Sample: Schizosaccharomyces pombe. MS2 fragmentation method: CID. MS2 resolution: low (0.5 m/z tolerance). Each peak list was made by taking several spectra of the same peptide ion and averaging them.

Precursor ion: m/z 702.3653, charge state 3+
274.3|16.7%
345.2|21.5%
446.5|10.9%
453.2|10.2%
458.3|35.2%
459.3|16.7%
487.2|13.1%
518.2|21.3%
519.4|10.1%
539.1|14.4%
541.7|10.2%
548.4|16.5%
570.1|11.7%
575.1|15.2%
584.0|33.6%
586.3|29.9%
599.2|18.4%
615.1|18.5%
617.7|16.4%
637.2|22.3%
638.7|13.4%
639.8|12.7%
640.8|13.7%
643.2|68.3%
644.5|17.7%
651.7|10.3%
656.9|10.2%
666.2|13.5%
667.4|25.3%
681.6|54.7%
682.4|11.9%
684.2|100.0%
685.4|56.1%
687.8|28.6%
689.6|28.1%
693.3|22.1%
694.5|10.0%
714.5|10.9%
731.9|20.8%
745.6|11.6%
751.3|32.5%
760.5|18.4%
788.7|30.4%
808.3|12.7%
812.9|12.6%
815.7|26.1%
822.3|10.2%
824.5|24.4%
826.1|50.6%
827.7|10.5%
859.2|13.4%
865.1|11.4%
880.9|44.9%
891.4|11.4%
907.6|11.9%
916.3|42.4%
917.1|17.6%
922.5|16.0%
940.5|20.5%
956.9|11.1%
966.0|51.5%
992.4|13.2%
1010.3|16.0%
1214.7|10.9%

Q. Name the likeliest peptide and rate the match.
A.
  EDPWNAIIAGFFTGGALAVR, probability 0.99

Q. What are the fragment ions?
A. [(345.2, "y3+"), (458.3, "y4+"), (548.4, "y11++"), (584.0, "y12++"), (586.3, "y6+"), (640.8, "y13++"), (643.2, "y7+"), (681.6, "b12++"), (731.9, "b13++"), (751.3, "b14-H2O++"), (760.5, "b14++"), (788.7, "b15++"), (808.3, "b7-H2O+"), (824.5, "b16++"), (880.9, "b17++"), (891.4, "y9+"), (907.6, "b18-H2O++"), (916.3, "b18++"), (956.9, "b19-H2O++"), (966.0, "b19++"), (992.4, "b9-H2O+")]

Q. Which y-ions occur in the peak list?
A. y3, y4, y6, y7, y9, y11, y12 and y13.